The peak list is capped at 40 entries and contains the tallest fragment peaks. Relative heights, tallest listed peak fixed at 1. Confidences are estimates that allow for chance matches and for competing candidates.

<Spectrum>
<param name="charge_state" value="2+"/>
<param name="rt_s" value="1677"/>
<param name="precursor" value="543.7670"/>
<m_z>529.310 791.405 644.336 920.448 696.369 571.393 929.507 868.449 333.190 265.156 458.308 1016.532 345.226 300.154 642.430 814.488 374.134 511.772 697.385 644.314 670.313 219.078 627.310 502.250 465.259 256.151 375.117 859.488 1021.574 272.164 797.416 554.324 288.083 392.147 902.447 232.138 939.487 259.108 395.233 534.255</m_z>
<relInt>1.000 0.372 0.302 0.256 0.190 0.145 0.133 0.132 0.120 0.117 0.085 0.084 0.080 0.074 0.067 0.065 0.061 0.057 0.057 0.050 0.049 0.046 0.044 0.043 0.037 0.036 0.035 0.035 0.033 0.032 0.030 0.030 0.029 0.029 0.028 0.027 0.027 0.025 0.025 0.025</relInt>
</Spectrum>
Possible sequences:
- M(+15.99)AATPGFFTK | 90%
Modifications: oxidation on M1
Molecular formula: C50H75N11O14S
Cleavages seen: 4 of 9
Organism: Brucella abortus
Neutral mass: 1085.519 Da
Fragment annotation: 219.078 b_2; 696.369 y_6; 797.416 y_7; 868.449 y_8; 939.487 y_9

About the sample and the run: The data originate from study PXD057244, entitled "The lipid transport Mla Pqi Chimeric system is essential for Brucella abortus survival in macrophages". The sample was obtained from Brucella abortus. The sample: material: cell lysate; extract: Strep-tag affinity pull-down of MpcA (MagStrep XT beads). Digestion enzyme: trypsin. The instrument used was timsTOF Pro.